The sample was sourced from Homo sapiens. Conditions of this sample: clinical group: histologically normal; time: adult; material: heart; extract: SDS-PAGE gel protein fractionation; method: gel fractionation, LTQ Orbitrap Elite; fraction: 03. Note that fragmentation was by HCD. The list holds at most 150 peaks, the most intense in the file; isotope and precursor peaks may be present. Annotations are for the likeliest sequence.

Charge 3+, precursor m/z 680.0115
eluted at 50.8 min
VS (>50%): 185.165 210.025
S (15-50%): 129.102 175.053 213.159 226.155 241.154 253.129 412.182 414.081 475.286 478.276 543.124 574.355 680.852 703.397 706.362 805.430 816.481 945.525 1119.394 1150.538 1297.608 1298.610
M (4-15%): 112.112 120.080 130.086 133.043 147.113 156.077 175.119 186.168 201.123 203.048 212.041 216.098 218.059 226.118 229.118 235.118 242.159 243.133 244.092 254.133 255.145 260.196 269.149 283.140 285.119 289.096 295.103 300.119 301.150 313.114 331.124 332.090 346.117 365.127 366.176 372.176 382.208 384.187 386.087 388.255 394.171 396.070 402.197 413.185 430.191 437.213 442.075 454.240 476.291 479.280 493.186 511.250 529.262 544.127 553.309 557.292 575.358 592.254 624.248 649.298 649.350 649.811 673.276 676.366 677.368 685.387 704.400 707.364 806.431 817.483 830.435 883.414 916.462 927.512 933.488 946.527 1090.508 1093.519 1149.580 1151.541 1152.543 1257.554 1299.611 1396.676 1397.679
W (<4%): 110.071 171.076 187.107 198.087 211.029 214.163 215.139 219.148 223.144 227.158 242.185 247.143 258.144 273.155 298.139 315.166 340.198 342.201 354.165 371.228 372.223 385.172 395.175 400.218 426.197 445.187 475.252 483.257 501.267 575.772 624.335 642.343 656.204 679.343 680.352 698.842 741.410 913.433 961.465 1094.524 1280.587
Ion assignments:
110.071,immonium H
120.080,immonium F
133.043,immonium C(cam)
156.077,y1
185.165,a2
186.168,a2 isotope
213.159,b2
214.163,b2 isotope
235.118,y2-H2O
244.092,internal-EGG
253.129,y2
254.133,y2 isotope
301.150,internal-GGSV
331.124,internal-EGGS
340.198,internal-NPK
342.201,b3
346.117,internal-GC(cam)Q
365.127,internal-FGC(cam)
445.187,internal-GC(cam)QV
478.276,y4
479.280,y4 isotope
493.186,internal-FGC(cam)Q
575.772,y11++
624.335,b7-H2O
642.343,b7
698.842,y13++
706.362,y7
707.364,y7 isotope
741.410,b8
805.430,y8
806.431,y8 isotope
913.433,y18++
916.462,y9-NH3
933.488,y9
1093.519,y10
1094.524,y10 isotope
1150.538,y11
1151.541,y11 isotope
1152.543,y11 2nd isotope
1280.587,y12-NH3
1297.608,y12
1298.610,y12 isotope
1299.611,y12 2nd isotope
1396.676,y13
1397.679,y13 isotope
Candidate sequences: {"LVEGGSVVFGC(cam)QVGGNPKPH": "99%"}
Molecular formula: C89H140N26O27S | Error: +1.2 ppm | Explained intensity: 38% | Bonds covered: 12 of 19 | Neutral mass: 2037.013 Da | Order not shown by the fragments: L1-V2, G4-V7, G14-N16, P17-K18